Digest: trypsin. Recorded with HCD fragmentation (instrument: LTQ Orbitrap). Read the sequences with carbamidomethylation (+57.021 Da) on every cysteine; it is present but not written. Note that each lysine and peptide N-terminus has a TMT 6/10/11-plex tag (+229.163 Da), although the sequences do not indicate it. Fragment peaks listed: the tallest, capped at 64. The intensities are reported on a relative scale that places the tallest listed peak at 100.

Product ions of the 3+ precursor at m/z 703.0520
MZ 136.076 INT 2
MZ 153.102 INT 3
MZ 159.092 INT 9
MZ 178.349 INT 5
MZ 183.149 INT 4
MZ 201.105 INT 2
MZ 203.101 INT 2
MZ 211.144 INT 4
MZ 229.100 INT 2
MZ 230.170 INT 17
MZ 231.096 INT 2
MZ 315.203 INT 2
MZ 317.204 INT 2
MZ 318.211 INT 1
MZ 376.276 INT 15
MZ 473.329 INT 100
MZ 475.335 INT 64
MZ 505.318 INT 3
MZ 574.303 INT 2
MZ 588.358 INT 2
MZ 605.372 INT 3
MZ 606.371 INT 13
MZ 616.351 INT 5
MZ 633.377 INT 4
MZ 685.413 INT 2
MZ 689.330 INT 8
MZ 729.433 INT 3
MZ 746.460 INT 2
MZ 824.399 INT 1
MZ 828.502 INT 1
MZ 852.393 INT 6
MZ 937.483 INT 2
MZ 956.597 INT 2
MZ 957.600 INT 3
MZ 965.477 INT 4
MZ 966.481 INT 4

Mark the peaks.
136.076 Imm-Y; 159.092 Imm-W; 230.170 intact tag; 376.276 y(1); 505.318 y(2); 574.303 b(4); 616.351 y(3)-17; 633.377 y(3); 689.330 b(5); 729.433 y(4)-17; 746.460 y(4); 824.399 a(6); 852.393 b(6); 937.483 a(7); 956.597 y(6); 965.477 b(7); 966.481 b(7) M+1

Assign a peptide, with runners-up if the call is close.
{"GTADDYLWPLIQEK": "99%"}

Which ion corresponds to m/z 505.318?
mz=505.318; ion=y(2); description=the last 2 residues (EK), charge 1+

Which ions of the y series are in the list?
y1, y2, y3, y4 and y6.

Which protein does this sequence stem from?
SWI/SNF-related matrix-associated actin-dependent regulator of chromatin subfamily A-like protein 1 (SMARCAL1, Q9NZC9, Homo sapiens), residues 836 to 849; the same sequence is also encoded elsewhere (other genes: 1).